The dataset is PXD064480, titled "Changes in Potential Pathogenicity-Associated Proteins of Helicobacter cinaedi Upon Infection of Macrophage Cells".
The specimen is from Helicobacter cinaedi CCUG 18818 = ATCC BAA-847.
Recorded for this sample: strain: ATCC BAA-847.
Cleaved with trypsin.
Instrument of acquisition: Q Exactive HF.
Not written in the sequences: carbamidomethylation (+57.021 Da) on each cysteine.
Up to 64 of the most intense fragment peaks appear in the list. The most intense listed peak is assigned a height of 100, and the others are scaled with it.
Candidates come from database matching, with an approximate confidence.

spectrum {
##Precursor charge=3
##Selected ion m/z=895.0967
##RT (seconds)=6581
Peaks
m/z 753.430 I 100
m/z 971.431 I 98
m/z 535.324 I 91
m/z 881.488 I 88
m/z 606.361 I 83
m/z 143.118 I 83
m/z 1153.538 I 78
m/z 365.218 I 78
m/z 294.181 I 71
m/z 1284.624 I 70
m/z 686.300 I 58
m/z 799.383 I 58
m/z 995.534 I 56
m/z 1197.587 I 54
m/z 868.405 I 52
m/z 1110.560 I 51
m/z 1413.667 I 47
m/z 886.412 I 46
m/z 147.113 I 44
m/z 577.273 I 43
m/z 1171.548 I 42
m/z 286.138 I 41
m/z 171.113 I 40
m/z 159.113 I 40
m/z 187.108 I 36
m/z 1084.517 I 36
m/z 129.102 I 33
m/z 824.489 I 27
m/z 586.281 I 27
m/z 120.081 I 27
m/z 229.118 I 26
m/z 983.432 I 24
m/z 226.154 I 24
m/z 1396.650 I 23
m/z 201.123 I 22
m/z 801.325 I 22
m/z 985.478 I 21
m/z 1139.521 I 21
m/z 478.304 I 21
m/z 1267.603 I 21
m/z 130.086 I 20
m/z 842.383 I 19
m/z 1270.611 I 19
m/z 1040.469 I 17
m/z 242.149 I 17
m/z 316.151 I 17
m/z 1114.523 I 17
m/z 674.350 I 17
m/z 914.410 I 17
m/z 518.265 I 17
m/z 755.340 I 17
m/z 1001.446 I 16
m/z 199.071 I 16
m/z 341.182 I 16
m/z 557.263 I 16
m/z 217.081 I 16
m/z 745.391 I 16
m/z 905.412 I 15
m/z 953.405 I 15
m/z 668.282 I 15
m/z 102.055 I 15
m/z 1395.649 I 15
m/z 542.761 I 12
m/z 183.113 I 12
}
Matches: {"GIDPKDESELSVESSDNGAFAGLAFK": "99%"}
Mods: none
Precursor mass error: +0.8 ppm
Share of listed intensity explained: 80%
Cleavages seen: 19 of 25
Observed mass: 2682.268 Da
Order taken from the database: G1-I2, P4-S8, G18-A19
Assignments:
102.06,imm(E)
120.08,imm(F)
129.10,y1-H2O
130.09,y1-NH3
143.12,a2
147.11,y1
159.11,int SV-CO
171.11,b2
183.11,y3(2+)
187.11,int SV
199.07,int ES-H2O
201.12,int LS
217.08,int ES
226.15,int PK
229.12,int ID
242.15,int AGL
286.14,b3
294.18,y2
316.15,int SVE
341.18,int DPK
365.22,y3
478.30,y4
535.32,y5
542.76,b10(2+)
577.27,b11-H2O(2+)
586.28,b11(2+)
606.36,y6
686.30,int PKDESE
753.43,y7
842.38,b8
881.49,y9
971.43,b9
995.53,y10
1084.52,b10
1110.56,y11
1153.54,b11-H2O
1171.55,b11
1197.59,y12
1267.60,y13-NH3
1270.61,b12
1284.62,y13
1395.65,y14-H2O
1396.65,y14-NH3
1413.67,y14